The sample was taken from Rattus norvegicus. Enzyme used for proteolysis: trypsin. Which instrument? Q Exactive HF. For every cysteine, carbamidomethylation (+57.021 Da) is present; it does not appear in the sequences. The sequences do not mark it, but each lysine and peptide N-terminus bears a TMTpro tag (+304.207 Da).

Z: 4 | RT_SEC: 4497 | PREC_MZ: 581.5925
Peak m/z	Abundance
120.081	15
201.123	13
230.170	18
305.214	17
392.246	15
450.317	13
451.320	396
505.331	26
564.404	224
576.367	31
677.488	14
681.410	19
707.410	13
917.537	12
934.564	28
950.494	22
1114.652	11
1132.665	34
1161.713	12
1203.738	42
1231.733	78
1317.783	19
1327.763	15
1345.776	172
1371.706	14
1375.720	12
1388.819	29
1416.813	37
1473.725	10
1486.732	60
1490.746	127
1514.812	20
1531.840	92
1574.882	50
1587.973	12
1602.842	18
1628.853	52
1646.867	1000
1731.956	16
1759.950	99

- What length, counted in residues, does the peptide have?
  Length: 16 residues.

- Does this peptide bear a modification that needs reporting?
  Modifications to report: none.

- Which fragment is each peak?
  451.320 = y1, 564.404 = y2, 677.488 = y3, 392.246 = b1, 505.331 = b2, 576.367 = b3, 934.564 = b6, 1132.665 = b8, 1231.733 = b9, 1345.776 = b10, 1416.813 = b11, 1531.840 = b12, 1646.867 = b13, 1759.950 = b14, 917.537 = b6-NH3, 1114.652 = b8-H2O, 1327.763 = b10-H2O, 1514.812 = b12-NH3, 1628.853 = b13-H2O, 1203.738 = a9, 1317.783 = a10, 1388.819 = a11, 1731.956 = a14, 201.123 = int. TV, 305.214 = whole tag

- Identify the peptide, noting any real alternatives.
  1) SLATTRPTVNADDLLK: 0.99

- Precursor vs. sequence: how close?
  The deviation from the calculated m/z of 581.5924 is +0.2 ppm.

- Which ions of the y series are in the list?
  y1, y2 and y3.